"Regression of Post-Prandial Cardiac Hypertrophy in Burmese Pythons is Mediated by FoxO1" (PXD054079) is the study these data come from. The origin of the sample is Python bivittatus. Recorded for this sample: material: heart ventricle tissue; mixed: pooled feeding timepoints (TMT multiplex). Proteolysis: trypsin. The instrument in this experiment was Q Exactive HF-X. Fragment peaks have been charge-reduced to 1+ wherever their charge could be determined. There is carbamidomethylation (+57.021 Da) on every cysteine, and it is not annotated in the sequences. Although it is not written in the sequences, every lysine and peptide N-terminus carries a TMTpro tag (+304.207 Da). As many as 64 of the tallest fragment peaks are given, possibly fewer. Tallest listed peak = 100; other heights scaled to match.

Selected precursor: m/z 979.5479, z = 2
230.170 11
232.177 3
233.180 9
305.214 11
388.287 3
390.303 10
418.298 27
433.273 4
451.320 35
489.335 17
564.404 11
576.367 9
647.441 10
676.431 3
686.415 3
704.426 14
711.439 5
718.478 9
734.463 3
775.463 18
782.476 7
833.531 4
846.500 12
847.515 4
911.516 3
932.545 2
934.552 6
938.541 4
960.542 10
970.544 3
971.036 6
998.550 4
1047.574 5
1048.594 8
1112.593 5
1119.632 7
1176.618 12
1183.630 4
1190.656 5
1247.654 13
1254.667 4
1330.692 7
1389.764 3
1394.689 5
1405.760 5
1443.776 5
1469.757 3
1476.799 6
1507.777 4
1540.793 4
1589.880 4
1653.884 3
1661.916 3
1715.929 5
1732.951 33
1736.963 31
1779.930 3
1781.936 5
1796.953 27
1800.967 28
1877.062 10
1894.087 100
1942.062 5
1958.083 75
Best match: LASQAANSEAM(ox)IK - near certain
Explained intensity: 57% | Cleavages seen: 12 of 12 | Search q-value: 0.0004 | Source protein: 17-beta-hydroxysteroid dehydrogenase 14 (LOC103058978, A0A9F2WI73) | Protein's organism: Python bivittatus | Neutral mass: 1957.081 Da
Assignments: 1958.083 p+, 451.320 y1+, 418.298 b1+, 775.463 b5+, 489.335 b2+, 704.426 b4+, 1247.654 b10+, 1176.618 b9+, 846.500 b6+, 564.404 y2+, 305.214 intact tag, 960.542 b7+, 647.441 y3-CH4SO+, 390.303 a1+, 576.367 b3+, 718.478 y4-CH4SO+, 1048.594 y7-CH4SO+, 782.476 y4+, 1330.692 b11-CH4SO+, 1119.632 y8-CH4SO+, 1476.799 y12-CH4SO+, 934.552 y6-CH4SO+, 971.036 p-NH3++, 1047.574 b8+, 1112.593 y7+, 711.439 y3+, 1443.776 b12-CH4SO+, 1405.760 y11-CH4SO+, 1394.689 b11+, 1183.630 y8+, 1507.777 b12+, 998.550 y6+, 1254.667 y9+, 1540.793 y12+, 847.515 y5-CH4SO+, 970.544 p-H2O++, 911.516 y5+, 1469.757 y11+, 686.415 b4-H2O+, 676.431 a4+, 932.545 a7+